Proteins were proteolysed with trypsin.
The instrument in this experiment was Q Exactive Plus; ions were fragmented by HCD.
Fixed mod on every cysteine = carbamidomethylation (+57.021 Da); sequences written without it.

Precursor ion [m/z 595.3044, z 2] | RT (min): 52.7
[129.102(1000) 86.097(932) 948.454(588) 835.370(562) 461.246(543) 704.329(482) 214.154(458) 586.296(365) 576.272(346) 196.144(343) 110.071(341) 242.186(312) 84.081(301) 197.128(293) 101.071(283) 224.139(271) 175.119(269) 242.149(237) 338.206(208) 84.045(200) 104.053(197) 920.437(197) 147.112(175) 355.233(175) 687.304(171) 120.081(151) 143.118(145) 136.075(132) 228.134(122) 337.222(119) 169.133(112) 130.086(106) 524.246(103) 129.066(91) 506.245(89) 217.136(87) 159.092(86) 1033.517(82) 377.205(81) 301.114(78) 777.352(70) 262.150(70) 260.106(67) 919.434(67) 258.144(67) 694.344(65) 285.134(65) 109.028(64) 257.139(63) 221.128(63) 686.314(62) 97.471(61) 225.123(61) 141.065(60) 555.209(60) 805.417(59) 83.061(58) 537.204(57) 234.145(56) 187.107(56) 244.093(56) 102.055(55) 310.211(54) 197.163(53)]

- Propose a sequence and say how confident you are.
  QLLMQDGTQR 99%

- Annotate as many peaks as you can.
  175.119 [y1]; 461.246 [y4]; 576.272 [y5]; 704.329 [y6]; 835.370 [y7]; 948.454 [y8]; 242.149 [b2]; 355.233 [b3]; 686.314 [y6-18]; 687.304 [y6-17]; 224.139 [b2-18]; 225.123 [b2-17]; 337.222 [b3-18]; 338.206 [b3-17]; 101.071 [a1]; 214.154 [a2]; 586.296 [precursor-18^2]; 244.093 [int QD]; 260.106 [int MQ]; 301.114 [int QDG]; 84.045 [imm Q-17]; 86.097 [imm L/I]; 104.053 [imm M]

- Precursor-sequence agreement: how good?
  Against the calculated m/z of 595.3033, the error is +1.8 ppm.

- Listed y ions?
  y1, y4, y5, y6, y7 and y8.

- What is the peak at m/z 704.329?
  The ion observed at m/z 704.329 is y6. It represents the last 6 residues (QDGTQR), charge 1+.

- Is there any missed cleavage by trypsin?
  It has none.